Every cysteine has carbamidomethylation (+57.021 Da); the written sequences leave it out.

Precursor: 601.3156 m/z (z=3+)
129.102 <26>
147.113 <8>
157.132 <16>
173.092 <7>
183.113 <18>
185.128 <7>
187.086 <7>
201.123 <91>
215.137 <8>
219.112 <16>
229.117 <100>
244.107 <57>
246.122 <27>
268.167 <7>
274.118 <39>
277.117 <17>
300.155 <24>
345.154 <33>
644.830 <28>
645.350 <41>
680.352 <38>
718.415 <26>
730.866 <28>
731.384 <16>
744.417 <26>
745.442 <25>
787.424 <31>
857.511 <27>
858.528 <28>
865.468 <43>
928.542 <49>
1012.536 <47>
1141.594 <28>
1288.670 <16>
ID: LDLTAFEFFSDKGLAK
Posterior probability: 99%
Chemical formula: C85H128N18O25; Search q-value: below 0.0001; Source protein: D-2-hydroxyglutarate dehydrogenase (PP_5154, Q88CM6); Protein positions: 234-249; Precursor neutral mass: 1800.925 Da; Stretches of unproven order: L1-D2, S10-A15
Assignments:
y(1)-H2O	129.102
y(1)	147.113
int(LA-CO)	157.132
int(TA)	173.092
int(LA)	185.128
a(2)	201.123
int(LT)	215.137
int(AF)	219.112
b(2)	229.117
int(FE)	277.117
y(11)(2+)	644.830
y(12)(2+)	680.352
y(7)	718.415
y(13)(2+)	730.866
y(14)(2+)	787.424
y(8)	865.468
y(9)	1012.536
y(10)	1141.594
y(11)	1288.670

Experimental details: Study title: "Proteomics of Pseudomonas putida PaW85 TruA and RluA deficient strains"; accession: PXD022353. The biological material was derived from Pseudomonas putida KT2440. Recorded for this sample: strain: PaW85 (KT2440 isogenic); material: whole cells; genotype: wild type; medium: M9 glucose + casamino acids; time: mid-log phase. Digestion: trypsin. The peptides were measured on LTQ Orbitrap XL.